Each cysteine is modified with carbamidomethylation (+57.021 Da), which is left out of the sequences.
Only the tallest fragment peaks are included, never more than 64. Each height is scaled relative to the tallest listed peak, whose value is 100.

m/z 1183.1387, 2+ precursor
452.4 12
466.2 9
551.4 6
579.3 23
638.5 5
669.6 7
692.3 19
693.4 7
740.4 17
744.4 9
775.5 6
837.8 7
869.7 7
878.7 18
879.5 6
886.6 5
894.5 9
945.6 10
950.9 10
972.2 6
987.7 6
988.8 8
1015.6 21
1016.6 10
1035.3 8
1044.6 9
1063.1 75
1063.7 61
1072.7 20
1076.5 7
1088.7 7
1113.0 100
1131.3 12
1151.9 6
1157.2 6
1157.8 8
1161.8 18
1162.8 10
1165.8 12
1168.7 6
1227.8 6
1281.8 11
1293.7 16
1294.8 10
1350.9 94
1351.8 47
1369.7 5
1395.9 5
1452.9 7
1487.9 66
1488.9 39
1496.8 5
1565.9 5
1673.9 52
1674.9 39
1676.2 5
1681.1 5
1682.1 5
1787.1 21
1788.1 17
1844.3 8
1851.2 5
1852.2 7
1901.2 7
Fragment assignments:
669.6	y5
740.4	y6
869.7	y7
1293.7	y11
1350.9	y12
1487.9	y13
744.4	y13²⁺
1673.9	y14
837.8	y14²⁺
1787.1	y15
950.9	y16²⁺
1063.1	y18²⁺
1113.0	y19²⁺
466.2	b4
579.3	b5
692.3	b6
878.7	b7
1015.6	b8
1072.7	b9
1395.9	b12
1496.8	b13
1844.3	b16
638.5	y11-H2O²⁺
1168.7	b10-NH3
551.4	a5
987.7	a8
1044.6	a9
1157.8	a10
693.4	b6+i
879.5	b7+i
1016.6	b8+i
1294.8	y11+i
1351.8	y12+i
1488.9	y13+i
1674.9	y14+i
1788.1	y15+i
ID: [+26.0157]-DVPQIIWHGLPLTEAFLFSR
Conf.: 85%
Error: -0.1 ppm; Intensity explained: 75%; Bonds covered: 13 of 19; From protein: Pyruvate dehydrogenase E1 component subunit alpha (pdhA, P60089); Organism: Staphylococcus aureus; Measured neutral mass: 2364.263 Da

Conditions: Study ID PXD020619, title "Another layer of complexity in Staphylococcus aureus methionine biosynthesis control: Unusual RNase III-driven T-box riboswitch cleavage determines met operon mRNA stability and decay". The sample under study is from Staphylococcus aureus subsp. aureus str. Newman. Sample conditions: strain: Newman; material: cells; medium: chemically defined medium without methionine; treatment: methionine addition after methionine deprivation; dose: 10 mM methionine. For digestion, trypsin was used. The fragment scans are low resolution (about ±0.5 m/z).